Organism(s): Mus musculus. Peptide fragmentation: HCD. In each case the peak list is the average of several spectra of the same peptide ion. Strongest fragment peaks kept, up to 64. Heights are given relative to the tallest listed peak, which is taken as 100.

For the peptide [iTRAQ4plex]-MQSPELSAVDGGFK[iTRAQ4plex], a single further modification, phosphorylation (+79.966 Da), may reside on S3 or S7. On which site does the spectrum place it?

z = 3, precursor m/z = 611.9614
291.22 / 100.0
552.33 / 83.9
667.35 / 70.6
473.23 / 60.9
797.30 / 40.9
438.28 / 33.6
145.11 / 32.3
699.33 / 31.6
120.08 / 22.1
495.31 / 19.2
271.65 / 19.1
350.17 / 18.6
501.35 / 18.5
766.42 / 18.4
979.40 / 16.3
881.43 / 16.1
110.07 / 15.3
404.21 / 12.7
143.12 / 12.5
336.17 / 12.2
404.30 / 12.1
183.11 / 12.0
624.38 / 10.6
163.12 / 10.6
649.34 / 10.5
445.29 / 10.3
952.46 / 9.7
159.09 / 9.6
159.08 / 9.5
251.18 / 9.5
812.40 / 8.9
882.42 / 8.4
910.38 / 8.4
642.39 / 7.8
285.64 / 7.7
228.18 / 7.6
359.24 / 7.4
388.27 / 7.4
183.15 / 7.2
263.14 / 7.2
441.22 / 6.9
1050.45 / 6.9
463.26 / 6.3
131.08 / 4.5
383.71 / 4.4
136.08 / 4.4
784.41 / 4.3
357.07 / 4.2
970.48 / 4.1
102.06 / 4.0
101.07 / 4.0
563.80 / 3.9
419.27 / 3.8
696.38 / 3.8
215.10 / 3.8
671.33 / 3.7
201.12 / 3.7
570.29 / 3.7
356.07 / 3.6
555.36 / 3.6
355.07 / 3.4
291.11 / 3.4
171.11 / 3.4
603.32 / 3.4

Compatible with b_5+ at 797.30 and b_6+ at 910.38: S3. Not compatible: S7. The location is S3: [iTRAQ4plex]-MQS[Phospho]PELSAVDGGFK[iTRAQ4plex].

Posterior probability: 99%
Assignments: [(101.07, "Q immonium"), (102.06, "E immonium"), (120.08, "F immonium"), (131.08, "internal-SA-CO"), (143.12, "internal-AV-CO"), (145.11, "tag ion"), (159.08, "internal-SA"), (171.11, "internal-AV"), (183.11, "internal-LS-H2O"), (201.12, "internal-LS"), (215.10, "internal-VD"), (291.22, "y_1+"), (404.21, "b_2+"), (438.28, "y_2+"), (473.23, "b_3-H3PO4+"), (495.31, "y_3+"), (552.33, "y_4+"), (570.29, "b_4-H3PO4+"), (649.34, "y_5-H2O+"), (667.35, "y_5+"), (699.33, "b_5-H3PO4+"), (766.42, "y_6+"), (797.30, "b_5+"), (812.40, "b_6-H3PO4+"), (910.38, "b_6+"), (970.48, "b_8-H3PO4+"), (979.40, "b_7-H2O+"), (1050.45, "b_8-H2O+")]